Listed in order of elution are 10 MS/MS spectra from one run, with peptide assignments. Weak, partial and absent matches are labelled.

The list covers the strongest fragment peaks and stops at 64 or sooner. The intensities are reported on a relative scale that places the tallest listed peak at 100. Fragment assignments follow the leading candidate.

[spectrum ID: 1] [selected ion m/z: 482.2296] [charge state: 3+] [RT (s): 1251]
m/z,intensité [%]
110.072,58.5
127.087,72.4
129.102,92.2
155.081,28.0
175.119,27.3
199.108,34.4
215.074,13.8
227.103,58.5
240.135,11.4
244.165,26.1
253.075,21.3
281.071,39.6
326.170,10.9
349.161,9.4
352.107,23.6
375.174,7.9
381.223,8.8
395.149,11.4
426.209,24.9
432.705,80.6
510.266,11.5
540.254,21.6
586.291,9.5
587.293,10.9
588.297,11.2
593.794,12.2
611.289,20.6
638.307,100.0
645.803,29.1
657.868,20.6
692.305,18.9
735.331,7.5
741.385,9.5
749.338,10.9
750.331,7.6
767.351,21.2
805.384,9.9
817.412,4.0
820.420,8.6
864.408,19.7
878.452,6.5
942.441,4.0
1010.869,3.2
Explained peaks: 110.072 = immonium H, 127.087 = a2, 155.081 = b2, 175.119 = y1, 349.161 = int(PNH), 540.254 = y9 2+, 645.803 = y11 2+, 692.305 = y6, 741.385 = y7-CH4SO, 805.384 = y7, 878.452 = y8-CH4SO, 942.441 = y8
Shortlist:
#1 GPPNHHLGPM(+15.99)SER | 99%
Backbone bonds with an ion: 6 of 12 | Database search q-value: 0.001 | Protein's organism: Mus musculus

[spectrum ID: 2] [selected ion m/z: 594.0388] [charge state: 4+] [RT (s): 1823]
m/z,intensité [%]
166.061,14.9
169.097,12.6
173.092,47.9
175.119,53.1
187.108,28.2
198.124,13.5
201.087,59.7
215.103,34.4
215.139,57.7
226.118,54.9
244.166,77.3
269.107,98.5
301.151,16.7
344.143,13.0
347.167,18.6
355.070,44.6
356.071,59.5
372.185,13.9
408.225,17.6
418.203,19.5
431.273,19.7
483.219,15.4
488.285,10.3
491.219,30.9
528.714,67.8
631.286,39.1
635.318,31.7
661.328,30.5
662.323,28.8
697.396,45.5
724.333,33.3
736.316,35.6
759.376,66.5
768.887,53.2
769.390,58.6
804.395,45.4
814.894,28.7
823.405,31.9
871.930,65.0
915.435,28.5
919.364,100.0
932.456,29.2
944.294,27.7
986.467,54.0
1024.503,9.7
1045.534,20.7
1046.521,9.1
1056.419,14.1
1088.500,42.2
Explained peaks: 175.119 = y1, 226.118 = b2-NH3, 372.185 = b3, 431.273 = y3, 483.219 = b4-NH3, 631.286 = b5, 635.318 = y11 2+, 759.376 = y13 2+, 804.395 = y7, 814.894 = y14-NH3 2+, 823.405 = y14 2+, 871.930 = y15 2+, 915.435 = y8-NH3, 932.456 = y8, 1045.534 = y9
Shortlist:
#1 NKEQMPQTFSHLQGSNDKQR | 99%
Backbone bonds with an ion: 10 of 19 | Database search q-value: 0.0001 | Protein's organism: Mus musculus

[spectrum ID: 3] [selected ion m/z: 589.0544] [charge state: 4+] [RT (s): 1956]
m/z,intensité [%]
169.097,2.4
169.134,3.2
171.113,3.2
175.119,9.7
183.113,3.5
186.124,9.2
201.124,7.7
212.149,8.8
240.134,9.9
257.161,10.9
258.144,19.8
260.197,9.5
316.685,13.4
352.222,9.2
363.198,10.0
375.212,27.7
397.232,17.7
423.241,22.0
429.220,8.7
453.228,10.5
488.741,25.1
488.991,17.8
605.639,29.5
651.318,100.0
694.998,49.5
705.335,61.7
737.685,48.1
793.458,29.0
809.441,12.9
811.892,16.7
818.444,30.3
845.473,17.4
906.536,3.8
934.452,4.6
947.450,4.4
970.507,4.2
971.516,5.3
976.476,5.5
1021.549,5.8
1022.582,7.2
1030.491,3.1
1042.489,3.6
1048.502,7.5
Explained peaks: 175.119 = y1, 316.685 = b6 2+, 363.198 = y3, 423.241 = b8 2+, 705.335 = y13 2+, 811.892 = y15 2+, 845.473 = b8
Shortlist:
#1 LHRGAPVNVSSSDLTGRQDTSR | 90%
Backbone bonds with an ion: 6 of 21 | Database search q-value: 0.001 | Protein's organism: Mus musculus

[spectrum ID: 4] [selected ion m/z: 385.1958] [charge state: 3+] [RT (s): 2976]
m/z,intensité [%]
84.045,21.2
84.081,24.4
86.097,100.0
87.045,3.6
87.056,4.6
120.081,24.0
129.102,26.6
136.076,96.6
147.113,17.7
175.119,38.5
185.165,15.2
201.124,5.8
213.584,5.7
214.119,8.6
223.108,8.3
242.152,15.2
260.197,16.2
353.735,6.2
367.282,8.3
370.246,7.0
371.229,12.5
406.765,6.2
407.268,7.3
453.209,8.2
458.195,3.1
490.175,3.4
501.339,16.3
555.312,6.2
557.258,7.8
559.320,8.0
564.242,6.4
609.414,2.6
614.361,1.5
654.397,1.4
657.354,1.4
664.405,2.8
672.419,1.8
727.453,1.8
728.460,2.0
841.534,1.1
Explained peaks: 84.045 = immonium Q-NH3, 84.081 = immonium K-NH3, 86.097 = immonium L/I, 129.102 = y1-H2O, 136.076 = immonium Y, 147.113 = y1, 242.152 = int(LQ), 260.197 = y2, 370.246 = y3-H2O, 371.229 = y3-NH3, 490.175 = b5, 501.339 = y4, 664.405 = y5
Shortlist:
#1 SADDTYLQLK | 90%
Backbone bonds with an ion: 4 of 9 | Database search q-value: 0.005 | Protein's organism: Mus musculus

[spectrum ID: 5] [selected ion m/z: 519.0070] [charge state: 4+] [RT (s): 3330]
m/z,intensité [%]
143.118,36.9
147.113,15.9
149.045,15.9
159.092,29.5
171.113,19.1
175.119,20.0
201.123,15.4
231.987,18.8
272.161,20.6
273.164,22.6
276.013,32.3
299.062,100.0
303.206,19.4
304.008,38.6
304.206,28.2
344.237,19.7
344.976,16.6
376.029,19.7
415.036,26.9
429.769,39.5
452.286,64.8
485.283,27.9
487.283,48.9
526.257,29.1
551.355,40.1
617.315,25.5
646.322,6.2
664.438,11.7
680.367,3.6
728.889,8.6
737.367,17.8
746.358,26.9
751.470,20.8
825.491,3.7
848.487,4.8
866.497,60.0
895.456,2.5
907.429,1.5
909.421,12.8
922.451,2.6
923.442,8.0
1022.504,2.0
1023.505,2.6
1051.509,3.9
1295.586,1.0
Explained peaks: 159.092 = immonium W, 175.119 = y1, 526.257 = b9 2+, 617.315 = y4, 737.367 = b7, 746.358 = y5, 895.456 = a8, 909.421 = y6, 923.442 = b8, 1022.504 = y7, 1023.505 = a9, 1051.509 = b9
Shortlist:
#1 AHRDGTVWQLYEWQQR | 90%
Backbone bonds with an ion: 7 of 15 | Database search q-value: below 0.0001 | Protein's organism: Mus musculus

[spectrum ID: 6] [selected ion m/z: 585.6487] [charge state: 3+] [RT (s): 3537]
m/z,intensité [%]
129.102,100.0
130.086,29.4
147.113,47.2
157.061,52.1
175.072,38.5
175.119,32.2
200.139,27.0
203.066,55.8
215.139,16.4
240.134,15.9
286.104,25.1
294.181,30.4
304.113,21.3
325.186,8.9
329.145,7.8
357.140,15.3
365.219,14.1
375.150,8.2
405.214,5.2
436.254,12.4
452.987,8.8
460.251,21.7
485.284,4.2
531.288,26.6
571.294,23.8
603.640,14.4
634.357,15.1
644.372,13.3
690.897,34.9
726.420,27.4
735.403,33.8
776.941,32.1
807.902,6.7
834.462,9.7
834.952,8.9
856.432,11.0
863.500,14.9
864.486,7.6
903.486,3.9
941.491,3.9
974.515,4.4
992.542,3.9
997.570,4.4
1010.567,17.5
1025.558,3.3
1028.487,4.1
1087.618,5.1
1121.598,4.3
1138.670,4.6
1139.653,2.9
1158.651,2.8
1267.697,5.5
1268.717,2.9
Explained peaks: 129.102 = y1-H2O, 130.086 = y1-NH3, 147.113 = y1, 175.072 = a2, 203.066 = b2, 286.104 = b3-H2O, 294.181 = y2, 304.113 = b3, 357.140 = b4-H2O, 365.219 = y3, 375.150 = b4, 405.214 = int(EKF), 436.254 = y4, 634.357 = y11 2+, 690.897 = y12 2+, 726.420 = y13 2+, 735.403 = y7, 776.941 = y14 2+, 834.462 = y15 2+, 863.500 = y8, 1010.567 = y9, 1138.670 = y10, 1267.697 = y11
Shortlist:
#1 SDTALEKFKGEIAAFK | 99%
Backbone bonds with an ion: 13 of 15 | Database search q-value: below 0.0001 | Protein's organism: Mus musculus

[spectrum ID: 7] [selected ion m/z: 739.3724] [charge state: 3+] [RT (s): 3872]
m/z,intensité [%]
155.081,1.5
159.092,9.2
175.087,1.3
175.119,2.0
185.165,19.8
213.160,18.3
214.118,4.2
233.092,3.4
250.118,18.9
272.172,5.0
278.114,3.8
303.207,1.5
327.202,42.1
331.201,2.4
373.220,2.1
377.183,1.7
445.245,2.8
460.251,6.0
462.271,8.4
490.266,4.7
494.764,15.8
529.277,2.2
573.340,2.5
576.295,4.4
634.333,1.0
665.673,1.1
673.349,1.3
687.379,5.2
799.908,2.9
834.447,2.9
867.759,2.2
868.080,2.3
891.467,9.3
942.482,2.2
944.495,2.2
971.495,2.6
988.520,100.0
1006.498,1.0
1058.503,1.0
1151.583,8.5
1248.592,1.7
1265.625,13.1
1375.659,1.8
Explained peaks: 462.271 = y4-H2O, 799.908 = y14 2+, 942.482 = y17 2+, 1006.498 = y18 2+
Shortlist:
#1 FGQGDLPKSVDSDFRSVFSK | 60%
Probable co-eluting peptide: LVNYPGFNISTPR, charge 2, m/z 739.39; its peaks: 175.119 = y1, 213.160 = b2, 272.172 = y2, 327.202 = b3, 373.220 = y3, 460.251 = y4, 490.266 = b4, 573.340 = y5, 687.379 = y6, 834.447 = y7, 891.467 = y8, 988.520 = y9, 1151.583 = y10, 1265.625 = y11

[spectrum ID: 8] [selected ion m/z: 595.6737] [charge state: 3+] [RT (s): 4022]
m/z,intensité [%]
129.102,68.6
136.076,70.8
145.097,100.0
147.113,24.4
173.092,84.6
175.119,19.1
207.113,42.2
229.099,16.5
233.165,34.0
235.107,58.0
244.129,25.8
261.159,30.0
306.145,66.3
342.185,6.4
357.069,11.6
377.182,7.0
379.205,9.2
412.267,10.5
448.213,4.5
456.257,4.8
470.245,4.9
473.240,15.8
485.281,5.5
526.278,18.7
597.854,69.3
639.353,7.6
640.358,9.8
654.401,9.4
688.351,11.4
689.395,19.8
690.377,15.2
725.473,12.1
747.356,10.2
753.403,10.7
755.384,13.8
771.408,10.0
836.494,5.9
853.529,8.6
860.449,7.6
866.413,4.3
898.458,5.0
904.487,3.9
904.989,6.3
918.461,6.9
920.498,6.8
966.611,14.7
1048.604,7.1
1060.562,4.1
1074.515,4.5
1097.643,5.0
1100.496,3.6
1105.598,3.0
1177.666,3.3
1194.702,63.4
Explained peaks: 129.102 = y1-H2O, 136.076 = immonium Y, 145.097 = a2, 147.113 = y1, 173.092 = b2, 207.113 = int(AY-CO), 229.099 = int(PM), 235.107 = int(AY), 244.129 = b3, 306.145 = int(AAY), 342.185 = int(IPM), 377.182 = int(AAYA), 412.267 = y3, 470.245 = int(PMLQ), 597.854 = y10 2+, 654.401 = y11 2+, 725.473 = y6, 836.494 = y7-NH3, 853.529 = y7, 966.611 = y8, 1060.562 = b10, 1097.643 = y9, 1177.666 = y10-NH3, 1194.702 = y10
Shortlist:
#1 TAAYAIPMLQSLLHKK | 99%
Backbone bonds with an ion: 10 of 15 | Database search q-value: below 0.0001 | Protein's organism: Mus musculus

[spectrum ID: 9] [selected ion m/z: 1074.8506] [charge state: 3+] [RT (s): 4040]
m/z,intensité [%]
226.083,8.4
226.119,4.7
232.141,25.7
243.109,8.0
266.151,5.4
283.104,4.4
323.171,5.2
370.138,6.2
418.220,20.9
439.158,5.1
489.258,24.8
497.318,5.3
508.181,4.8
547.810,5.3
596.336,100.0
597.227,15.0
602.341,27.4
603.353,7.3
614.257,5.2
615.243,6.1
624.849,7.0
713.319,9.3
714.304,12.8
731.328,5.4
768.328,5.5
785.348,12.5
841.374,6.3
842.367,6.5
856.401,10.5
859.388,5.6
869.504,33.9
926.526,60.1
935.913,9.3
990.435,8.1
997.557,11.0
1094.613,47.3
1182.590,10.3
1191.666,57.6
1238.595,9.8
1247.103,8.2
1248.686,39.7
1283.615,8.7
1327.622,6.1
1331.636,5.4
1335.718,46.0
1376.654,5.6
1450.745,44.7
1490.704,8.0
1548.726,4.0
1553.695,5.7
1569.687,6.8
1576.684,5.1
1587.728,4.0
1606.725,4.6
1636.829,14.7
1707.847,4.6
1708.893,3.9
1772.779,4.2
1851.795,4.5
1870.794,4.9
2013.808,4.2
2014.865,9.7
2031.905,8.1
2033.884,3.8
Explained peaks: 226.083 = b2-NH3, 226.119 = int(PAG), 232.141 = y2, 243.109 = b2, 266.151 = int(PPA), 283.104 = b3-NH3, 323.171 = int(GPPA), 370.138 = b4-NH3, 418.220 = y3, 489.258 = y4, 547.810 = y11 2+, 596.336 = y12 2+, 602.341 = y5, 614.257 = b7-H2O, 615.243 = b7-NH3, 624.849 = y13 2+, 713.319 = b8-H2O, 714.304 = b8-NH3, 731.328 = b8, 785.348 = b17-NH3 2+, 841.374 = b9-H2O, 842.367 = b9-NH3, 859.388 = b9, 869.504 = y8, 926.526 = y9, 935.913 = b19-NH3 2+, 997.557 = y10, 1094.613 = y11, 1182.590 = y24 2+, 1191.666 = y12, 1248.686 = y13, 1335.718 = y14, 1450.745 = y15, 1490.704 = y31 2+, 1569.687 = b17-NH3, 1636.829 = y16, 1707.847 = y17, 1772.779 = b18, 1870.794 = b19-NH3, 2014.865 = b21-NH3, 2031.905 = b21
Shortlist:
#1 QNGSSSAVQKEGNGGNAWDSGPPAGPGILAWGR | 99%
Backbone bonds with an ion: 17 of 32 | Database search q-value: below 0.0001 | Protein's organism: Mus musculus

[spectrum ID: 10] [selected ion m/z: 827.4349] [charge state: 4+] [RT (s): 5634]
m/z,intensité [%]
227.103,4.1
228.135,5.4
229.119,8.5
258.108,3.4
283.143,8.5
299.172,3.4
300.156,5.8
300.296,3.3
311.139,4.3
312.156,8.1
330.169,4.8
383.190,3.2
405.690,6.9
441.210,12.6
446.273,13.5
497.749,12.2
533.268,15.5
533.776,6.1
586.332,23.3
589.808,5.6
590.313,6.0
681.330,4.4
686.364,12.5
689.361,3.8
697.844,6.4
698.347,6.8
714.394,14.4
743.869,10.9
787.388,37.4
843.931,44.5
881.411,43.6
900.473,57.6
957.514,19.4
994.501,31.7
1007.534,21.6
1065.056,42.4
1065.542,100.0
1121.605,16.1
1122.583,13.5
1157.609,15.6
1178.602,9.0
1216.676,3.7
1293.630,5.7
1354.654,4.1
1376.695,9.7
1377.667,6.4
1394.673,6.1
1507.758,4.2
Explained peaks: 229.119 = int(VE), 300.156 = int(AID), 312.156 = a3, 405.690 = b7 2+, 441.210 = b8 2+, 446.273 = y4, 497.749 = b9 2+, 533.268 = b10 2+, 589.808 = b11 2+, 590.313 = b11 2+ isotope, 681.330 = b6, 686.364 = y11 2+, 689.361 = y6, 697.844 = b13 2+, 698.347 = b13 2+ isotope, 743.869 = y12 2+, 787.388 = y13 2+, 843.931 = y14 2+, 881.411 = b8, 900.473 = y15 2+, 994.501 = b9, 1007.534 = y17 2+, 1065.056 = y18 2+, 1065.542 = b10, 1121.605 = y19 2+, 1178.602 = b11, 1293.630 = b12, 1376.695 = b13-H2O, 1377.667 = b13-NH3, 1394.673 = b13, 1507.758 = b14
Shortlist:
#1 (-17.03)-QVERANEALAIDTLLISDELFRHQDVATR | 99%
Backbone bonds with an ion: 15 of 28 | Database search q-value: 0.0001 | Protein's organism: Mus musculus

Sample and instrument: The origin of the sample is Mus musculus. Sample details: material: nuclear extract; extract: GFP-trap immunoprecipitate. Enzyme used for proteolysis: trypsin. Recorded with HCD fragmentation (instrument: Q Exactive HF-X).